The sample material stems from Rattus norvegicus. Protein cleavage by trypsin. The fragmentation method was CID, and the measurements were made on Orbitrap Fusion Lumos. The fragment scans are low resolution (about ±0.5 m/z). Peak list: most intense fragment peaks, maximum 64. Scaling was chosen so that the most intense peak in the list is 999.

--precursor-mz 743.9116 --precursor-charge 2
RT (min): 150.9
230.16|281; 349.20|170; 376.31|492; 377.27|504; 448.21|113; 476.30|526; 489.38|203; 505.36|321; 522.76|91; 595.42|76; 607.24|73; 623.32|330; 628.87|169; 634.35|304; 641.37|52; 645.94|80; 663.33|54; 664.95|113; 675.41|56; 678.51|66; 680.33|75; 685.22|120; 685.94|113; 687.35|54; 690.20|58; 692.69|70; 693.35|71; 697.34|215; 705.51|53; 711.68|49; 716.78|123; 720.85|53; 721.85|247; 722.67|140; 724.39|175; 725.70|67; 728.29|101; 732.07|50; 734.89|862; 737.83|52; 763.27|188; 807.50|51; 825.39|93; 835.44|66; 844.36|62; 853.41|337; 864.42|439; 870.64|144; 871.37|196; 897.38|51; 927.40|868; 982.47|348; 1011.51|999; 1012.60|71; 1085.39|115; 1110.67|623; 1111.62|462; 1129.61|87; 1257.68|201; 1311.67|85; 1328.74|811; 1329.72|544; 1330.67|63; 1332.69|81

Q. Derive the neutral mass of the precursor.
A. That works out to 1485.809 Da: (m/z − 1.00728) × 2.

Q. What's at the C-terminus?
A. Residue: lysine (K).

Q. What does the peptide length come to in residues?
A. 8 residues.

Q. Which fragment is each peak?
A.
376.31	y1 +K(tmt)
505.36	y2 +E
634.35	y3 +E
763.27	y4 +E
864.42	y5 +T
1011.51	y6 +F
1110.67	y7 +V
377.27	b1 +(tmt)-F
476.30	b2 +V
623.32	b3 +F
724.39	b4 +T
853.41	b5 +E
982.47	b6 +E
835.44	b5-H2O
349.20	a1
448.21	a2
595.42	a3
734.89	parent-H2O++
1012.60	y6 iso1

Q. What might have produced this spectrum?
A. (tmt)-FVFTEEEK(tmt)
Probability correct: 99%

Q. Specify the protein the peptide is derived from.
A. Pyrethroid hydrolase Ces2e (Ces2e, G3V7J5), residues 482 to 489; the same sequence is also encoded elsewhere (other genes: 1).

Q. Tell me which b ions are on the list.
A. b1, b2, b3, b4, b5 and b6.

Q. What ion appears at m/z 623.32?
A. m/z 623.32 represents b3, namely the first 3 residues (FVF), charge 1+.

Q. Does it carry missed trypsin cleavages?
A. Count: 0.